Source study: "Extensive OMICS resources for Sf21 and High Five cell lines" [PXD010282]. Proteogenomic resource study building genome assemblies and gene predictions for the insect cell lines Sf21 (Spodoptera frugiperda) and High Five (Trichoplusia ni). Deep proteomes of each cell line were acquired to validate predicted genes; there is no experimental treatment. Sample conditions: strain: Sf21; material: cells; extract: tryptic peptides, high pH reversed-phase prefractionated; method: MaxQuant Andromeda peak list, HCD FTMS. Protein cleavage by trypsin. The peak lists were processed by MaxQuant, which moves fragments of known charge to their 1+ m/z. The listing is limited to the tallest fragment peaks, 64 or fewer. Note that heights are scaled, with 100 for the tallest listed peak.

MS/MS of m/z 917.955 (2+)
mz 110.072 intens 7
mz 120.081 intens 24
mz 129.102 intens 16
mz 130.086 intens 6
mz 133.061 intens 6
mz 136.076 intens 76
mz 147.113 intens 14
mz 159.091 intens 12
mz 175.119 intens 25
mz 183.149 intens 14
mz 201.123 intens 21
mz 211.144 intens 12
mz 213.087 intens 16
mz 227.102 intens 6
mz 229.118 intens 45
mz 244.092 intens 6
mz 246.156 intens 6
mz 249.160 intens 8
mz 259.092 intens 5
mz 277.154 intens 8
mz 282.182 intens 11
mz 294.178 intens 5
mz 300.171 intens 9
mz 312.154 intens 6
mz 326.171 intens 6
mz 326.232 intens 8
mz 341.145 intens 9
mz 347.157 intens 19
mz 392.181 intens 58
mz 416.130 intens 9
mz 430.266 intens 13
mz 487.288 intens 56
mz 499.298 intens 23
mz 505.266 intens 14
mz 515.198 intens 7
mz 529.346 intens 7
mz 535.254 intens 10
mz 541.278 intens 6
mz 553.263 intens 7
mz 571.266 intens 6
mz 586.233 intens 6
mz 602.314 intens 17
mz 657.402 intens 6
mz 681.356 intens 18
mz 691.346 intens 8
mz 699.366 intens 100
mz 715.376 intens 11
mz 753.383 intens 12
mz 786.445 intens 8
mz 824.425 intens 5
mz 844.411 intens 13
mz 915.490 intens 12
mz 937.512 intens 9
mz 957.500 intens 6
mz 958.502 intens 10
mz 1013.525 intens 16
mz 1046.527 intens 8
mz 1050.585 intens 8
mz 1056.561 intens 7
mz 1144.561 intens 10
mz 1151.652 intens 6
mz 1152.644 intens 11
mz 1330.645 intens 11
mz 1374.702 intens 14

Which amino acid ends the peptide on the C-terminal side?
K (lysine).

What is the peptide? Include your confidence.
DLYLWMSNIPN[Deamidated]GPSVK
Probability: 99%

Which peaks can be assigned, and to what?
{"129.102": "y1-H2O", "130.086": "y1-NH3", "136.076": "imm Y", "147.113": "y1", "159.091": "imm W", "183.149": "internal IP-CO", "201.123": "a2", "211.144": "internal IP", "213.087": "internal PN[Deamidated]", "229.118": "b2", "249.160": "internal LY-CO", "277.154": "internal LY", "300.171": "internal LW", "326.171": "internal IPN[Deamidated]", "392.181": "b3", "430.266": "y4", "487.288": "y5", "505.266": "b4", "553.263": "internal PN[Deamidated]GPSV", "602.314": "y6", "681.356": "y7-H2O", "691.346": "b5", "699.366": "y7", "1013.525": "y10", "1144.561": "y11", "1330.645": "y12"}